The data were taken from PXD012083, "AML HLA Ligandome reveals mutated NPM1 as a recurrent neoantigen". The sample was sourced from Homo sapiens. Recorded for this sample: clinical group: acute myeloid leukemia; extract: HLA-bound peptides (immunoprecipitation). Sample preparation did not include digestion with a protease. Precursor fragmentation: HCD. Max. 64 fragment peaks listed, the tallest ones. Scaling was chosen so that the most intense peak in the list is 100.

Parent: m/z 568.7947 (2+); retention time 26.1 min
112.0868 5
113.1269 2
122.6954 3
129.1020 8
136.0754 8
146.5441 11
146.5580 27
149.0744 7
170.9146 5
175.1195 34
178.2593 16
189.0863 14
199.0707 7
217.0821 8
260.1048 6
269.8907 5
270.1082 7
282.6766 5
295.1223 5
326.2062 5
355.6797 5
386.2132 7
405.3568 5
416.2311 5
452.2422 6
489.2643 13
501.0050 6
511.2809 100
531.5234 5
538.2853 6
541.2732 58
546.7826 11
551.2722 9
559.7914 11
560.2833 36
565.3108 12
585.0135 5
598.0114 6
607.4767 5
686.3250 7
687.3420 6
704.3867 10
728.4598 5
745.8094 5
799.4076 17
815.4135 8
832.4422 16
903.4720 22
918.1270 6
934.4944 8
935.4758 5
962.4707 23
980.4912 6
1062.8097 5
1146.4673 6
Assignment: DTAQRNLYR
Certainty: confident
Elemental formula: C47H77N17O16
Explained intensity: 49%
Cleavages seen: 6 of 8
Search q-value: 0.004
Residues whose order the peaks leave open: A3-R5
Ion assignments: 175.12 -> y1+; 565.31 -> y4+; 511.28 -> y8++; 217.08 -> b2+; 686.33 -> b6+; 799.41 -> b7+; 962.47 -> b8+; 704.39 -> y5-NH3+; 832.44 -> y6-NH3+; 452.24 -> y7-NH3++; 199.07 -> b2-H2O+; 270.11 -> b3-H2O+; 189.09 -> a2+; 559.79 -> p-H2O++; 560.28 -> p-NH3++; 112.09 -> imm(R-NH3); 136.08 -> imm(Y)